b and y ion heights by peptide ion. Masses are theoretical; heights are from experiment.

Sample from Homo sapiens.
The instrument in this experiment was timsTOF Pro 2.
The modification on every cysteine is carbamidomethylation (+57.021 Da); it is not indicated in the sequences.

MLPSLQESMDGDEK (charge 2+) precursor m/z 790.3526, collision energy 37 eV
> (391.182 1000) <y3>
> (429.217 565) <b4>
> (448.204 674) <y4>
> (563.231 761) <y5>
> (781.303 576) <y7>
> (886.434 315) <b8>
> (910.346 630) <y8>
> (1038.404 402) <y9>
> (1151.489 750) <y10>
> (1238.521 120) <y11>
> (1335.573 652) <y12>

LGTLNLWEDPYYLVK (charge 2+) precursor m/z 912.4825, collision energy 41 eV
> (246.181 1000) <y2>
> (359.265 424) <y3>
> (385.245 556) <b4>
> (499.287 737) <b5>
> (522.329 576) <y4>
> (612.372 545) <b6>
> (782.445 657) <y6>
> (798.451 869) <b7>
> (897.472 455) <y7>
> (1026.514 737) <y8>
> (1042.520 576) <b9>
> (1212.594 646) <y9>
> (1302.636 434) <b11>
> (1439.721 444) <y11>
> (1552.805 586) <y12>

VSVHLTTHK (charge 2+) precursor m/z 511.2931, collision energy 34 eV
> (284.172 403) <y2>
> (486.267 693) <y4>
> (599.351 1000) <y5>
> (637.367 677) <b6>
> (875.473 177) <b8>

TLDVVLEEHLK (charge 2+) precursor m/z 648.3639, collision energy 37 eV
> (330.166 772) <b3>
> (397.256 370) <y3>
> (429.234 435) <b4>
> (526.298 663) <y4>
> (528.303 234) <b5>
> (655.341 71) <y5>
> (768.425 353) <y6>
> (770.429 435) <b7>
> (867.493 1000) <y7>
> (966.562 255) <y8>
> (1081.589 549) <y9>

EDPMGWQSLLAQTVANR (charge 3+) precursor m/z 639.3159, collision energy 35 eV
> (360.199 509) <y3>
> (459.267 259) <y4>
> (530.192 634) <b5>
> (560.315 1000) <y5>
> (688.374 706) <y6>
> (722.389 661) <y13²⁺>
> (759.411 956) <y7>
> (836.435 679) <y15²⁺>
> (844.329 393) <b7>
> (872.495 464) <y8>
> (931.361 241) <b8>
> (985.579 286) <y9>
> (1072.611 714) <y10>
> (1157.530 232) <b10>
> (1200.670 89) <y11>

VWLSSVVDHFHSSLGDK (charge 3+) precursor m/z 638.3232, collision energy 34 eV
> (286.155 1000) <b2>
> (319.161 437) <y3>
> (399.239 532) <b3>
> (519.277 405) <y5>
> (571.765 548) <y10²⁺>
> (621.299 580) <y11²⁺>
> (714.349 857) <y13²⁺>
> (743.368 119) <y7>
> (757.865 627) <y14²⁺>
> (814.407 206) <y15²⁺>
> (890.437 532) <y8>
> (1027.496 325) <y9>
> (1142.522 333) <y10>

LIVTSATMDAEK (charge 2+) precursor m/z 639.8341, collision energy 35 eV
> (326.244 506) <b3>
> (347.193 805) <y3>
> (427.292 138) <b4>
> (462.219 793) <y4>
> (593.260 621) <y5>
> (694.308 701) <y6>
> (765.345 356) <y7>
> (852.377 1000) <y8>
> (953.424 736) <y9>
> (1052.493 977) <y10>
> (1165.577 632) <y11>

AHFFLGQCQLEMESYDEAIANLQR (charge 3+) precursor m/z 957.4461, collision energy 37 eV
> (356.172 488) <b3>
> (416.262 629) <y3>
> (503.240 253) <b4>
> (530.305 562) <y4>
> (596.801 469) <y10²⁺>
> (601.342 1000) <y5>
> (601.792 512) <b10²⁺>
> (616.324 556) <b5>
> (666.314 321) <b11²⁺>
> (673.346 154) <b6>
> (714.426 376) <y6>
> (770.359 624) <y13²⁺>
> (785.463 56) <y7>
> (796.355 771) <b13²⁺>
> (801.404 123) <b7>
> (834.880 488) <y14²⁺>
> (839.871 444) <b14²⁺>
> (914.505 142) <y8>
> (961.435 321) <b8>
> (978.916 346) <b16²⁺>
> (1029.532 265) <y9>
> (1043.438 488) <b17²⁺>
> (1078.956 179) <b18²⁺>
> (1089.493 247) <b9>
> (1128.007 296) <y19²⁺>
> (1135.498 222) <b19²⁺>
> (1171.017 235) <b20²⁺>
> (1192.596 562) <y10>
> (1202.578 562) <b10>
> (1228.038 611) <b21²⁺>
> (1279.628 333) <y11>
> (1331.617 161) <y22²⁺>
> (1331.620 56) <b11>
> (1408.670 111) <y12>
> (1462.661 148) <b12>
> (1539.711 346) <y13>
> (1591.703 222) <b13>
> (1668.753 148) <y14>

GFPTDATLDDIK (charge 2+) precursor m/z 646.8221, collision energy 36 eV
> (205.097 452) <b2>
> (260.197 569) <y2>
> (302.150 313) <b3>
> (375.224 739) <y3>
> (403.198 383) <b4>
> (490.251 404) <y4>
> (518.225 248) <b5>
> (589.262 209) <b6>
> (603.335 426) <y5>
> (704.383 557) <y6>
> (775.420 1000) <y7>
> (890.447 600) <y8>
> (991.494 687) <y9>
> (1088.547 439) <y10>